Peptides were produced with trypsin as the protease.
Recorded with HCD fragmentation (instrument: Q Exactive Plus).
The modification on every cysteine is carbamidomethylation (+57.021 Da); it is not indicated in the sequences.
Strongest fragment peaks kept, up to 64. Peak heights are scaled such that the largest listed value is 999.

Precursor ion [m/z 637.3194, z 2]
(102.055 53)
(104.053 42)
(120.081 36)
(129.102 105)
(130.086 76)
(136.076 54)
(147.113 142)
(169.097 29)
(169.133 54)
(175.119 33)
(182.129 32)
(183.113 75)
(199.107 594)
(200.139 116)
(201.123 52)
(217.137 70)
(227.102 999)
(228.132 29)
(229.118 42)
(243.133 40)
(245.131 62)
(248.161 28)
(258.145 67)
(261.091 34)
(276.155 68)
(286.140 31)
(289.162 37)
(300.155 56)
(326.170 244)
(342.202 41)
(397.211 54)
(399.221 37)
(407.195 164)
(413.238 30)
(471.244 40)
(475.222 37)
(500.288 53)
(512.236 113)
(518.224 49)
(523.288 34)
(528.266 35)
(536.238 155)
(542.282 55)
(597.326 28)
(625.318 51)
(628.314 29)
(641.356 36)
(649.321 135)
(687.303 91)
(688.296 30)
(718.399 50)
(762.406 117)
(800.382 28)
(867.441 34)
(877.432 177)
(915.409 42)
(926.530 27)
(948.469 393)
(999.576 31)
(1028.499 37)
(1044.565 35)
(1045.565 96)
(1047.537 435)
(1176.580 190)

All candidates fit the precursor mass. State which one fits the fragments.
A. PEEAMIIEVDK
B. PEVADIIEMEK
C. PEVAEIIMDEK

The peptide is PEVADIIEMEK (B).

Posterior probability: 0.99
What each peak is: immonium E (102.06); immonium M (104.05); y1-H2O (129.10); y1-NH3 (130.09); y1 (147.11); a2 (199.11); int(EV-CO) (201.12); b2 (227.10); int(EV) (229.12); int(IE) (243.13); y2-H2O (258.15); int(EM) (261.09); y2 (276.16); int(VAD) (286.14); int(EVA) (300.16); b3 (326.17); int(DII) (342.20); b4 (397.21); int(VADI) (399.22); y3 (407.20); int(ADII) (413.24); int(DIIE) (471.24); b5 (512.24); y4-H2O (518.22); y4 (536.24); a6 (597.33); b6 (625.32); precursor-H2O(2+) (628.31); y5 (649.32); y6 (762.41); b8 (867.44); y7 (877.43); y8 (948.47); y9 (1047.54); y10 (1176.58)